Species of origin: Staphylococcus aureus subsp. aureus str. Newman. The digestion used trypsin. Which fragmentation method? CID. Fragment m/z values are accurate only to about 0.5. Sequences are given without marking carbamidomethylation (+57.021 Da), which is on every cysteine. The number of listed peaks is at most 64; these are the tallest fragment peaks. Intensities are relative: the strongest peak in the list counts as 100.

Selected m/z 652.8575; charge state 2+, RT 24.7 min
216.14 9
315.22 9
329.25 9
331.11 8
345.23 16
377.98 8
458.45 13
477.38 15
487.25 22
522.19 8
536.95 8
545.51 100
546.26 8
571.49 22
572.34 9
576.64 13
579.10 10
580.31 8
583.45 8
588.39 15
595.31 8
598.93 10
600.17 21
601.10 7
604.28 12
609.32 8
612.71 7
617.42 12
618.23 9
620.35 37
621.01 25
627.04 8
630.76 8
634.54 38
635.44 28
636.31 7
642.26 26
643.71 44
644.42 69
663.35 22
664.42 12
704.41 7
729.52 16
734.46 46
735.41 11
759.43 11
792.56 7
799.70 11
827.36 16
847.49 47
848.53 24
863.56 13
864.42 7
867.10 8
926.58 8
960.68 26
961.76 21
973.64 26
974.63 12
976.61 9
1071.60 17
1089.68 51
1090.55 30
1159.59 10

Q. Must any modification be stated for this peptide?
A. Nope.

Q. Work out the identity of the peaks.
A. 216.14 [b2], 345.23 [b3], 458.45 [b4], 477.38 [y4], 545.51 [y10(2+)], 571.49 [b5], 572.34 [b5 iso1], 609.32 [y11(2+)], 643.71 [precursor-18(2+)], 663.35 [y6], 664.42 [y6 iso1], 729.52 [b7], 734.46 [y7], 735.41 [y7 iso1], 847.49 [y8], 848.53 [y8 iso1], 960.68 [y9], 1071.60 [b10], 1089.68 [y10], 1090.55 [y10 iso1]

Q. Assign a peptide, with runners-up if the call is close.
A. SKEILASVNESK
Estimated confidence: almost certain
Also possible: none